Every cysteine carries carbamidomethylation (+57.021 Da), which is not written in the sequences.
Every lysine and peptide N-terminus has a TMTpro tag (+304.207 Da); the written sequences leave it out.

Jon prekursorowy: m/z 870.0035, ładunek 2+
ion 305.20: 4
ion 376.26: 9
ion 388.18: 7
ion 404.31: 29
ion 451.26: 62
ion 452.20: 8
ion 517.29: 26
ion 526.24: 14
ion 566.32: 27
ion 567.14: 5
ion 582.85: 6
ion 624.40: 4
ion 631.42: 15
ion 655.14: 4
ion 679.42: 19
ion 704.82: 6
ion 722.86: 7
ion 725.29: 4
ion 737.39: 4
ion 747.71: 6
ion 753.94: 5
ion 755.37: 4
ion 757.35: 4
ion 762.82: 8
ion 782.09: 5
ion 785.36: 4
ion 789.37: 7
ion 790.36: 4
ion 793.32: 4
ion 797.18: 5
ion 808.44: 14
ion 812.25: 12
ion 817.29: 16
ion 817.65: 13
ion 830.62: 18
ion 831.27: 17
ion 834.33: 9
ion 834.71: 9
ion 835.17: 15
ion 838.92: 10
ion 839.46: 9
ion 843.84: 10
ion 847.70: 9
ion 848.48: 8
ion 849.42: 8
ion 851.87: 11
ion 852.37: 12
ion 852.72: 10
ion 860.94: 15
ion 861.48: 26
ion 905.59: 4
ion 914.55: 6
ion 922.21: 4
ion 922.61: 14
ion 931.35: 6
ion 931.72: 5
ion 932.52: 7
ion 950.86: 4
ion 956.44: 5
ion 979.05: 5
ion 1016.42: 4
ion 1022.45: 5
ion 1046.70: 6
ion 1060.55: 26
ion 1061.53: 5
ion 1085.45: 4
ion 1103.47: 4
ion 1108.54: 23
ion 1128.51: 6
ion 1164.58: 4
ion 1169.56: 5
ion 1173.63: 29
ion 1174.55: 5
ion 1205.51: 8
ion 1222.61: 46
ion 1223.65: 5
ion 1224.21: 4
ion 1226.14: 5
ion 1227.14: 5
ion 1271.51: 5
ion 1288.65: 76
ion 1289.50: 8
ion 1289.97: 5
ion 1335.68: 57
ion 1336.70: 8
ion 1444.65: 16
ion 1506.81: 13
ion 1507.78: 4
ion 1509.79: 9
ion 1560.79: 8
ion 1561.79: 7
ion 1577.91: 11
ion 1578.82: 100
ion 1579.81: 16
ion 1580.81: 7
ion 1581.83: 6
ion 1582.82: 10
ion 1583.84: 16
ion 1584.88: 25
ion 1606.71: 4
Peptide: VINWNEIDK (99%)
Elemental formula: C67[13C]14H129N15[15N]4O22; Calculated mass: 1737.9911 Da; Mass error: +0.8 ppm; Explained intensity: 45%; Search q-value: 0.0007; Protein match: Putative secreted solute-binding protein (KY5_6176, A0A291QI87); Species: Streptomyces formicae; Observed mass: 1737.992 Da
Fragment assignments: 376.26 (a1), 404.31 (b1), 451.26 (y1), 452.20 (y1 13C), 517.29 (b2), 566.32 (y2), 567.14 (y2 13C), 631.42 (b3), 679.42 (y3), 808.44 (y4), 860.94 (p-H2O²⁺), 914.55 (b5-NH3), 922.61 (y5), 931.35 (b5), 1060.55 (b6), 1061.53 (b6 13C), 1108.54 (y6), 1173.63 (b7), 1174.55 (b7 13C), 1205.51 (y7-NH3), 1222.61 (y7), 1223.65 (y7 13C), 1288.65 (b8), 1289.50 (b8 13C), 1335.68 (y8), 1336.70 (y8 13C)

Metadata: The sample under study is from Streptomyces formicae. Conditions of this sample: material: whole-cell biomass; medium: SFM agar; time: 5 days growth. Digest: trypsin. Which instrument and fragmentation? Orbitrap Eclipse and CID. Low-resolution MS/MS; allow 0.5 m/z on fragment masses.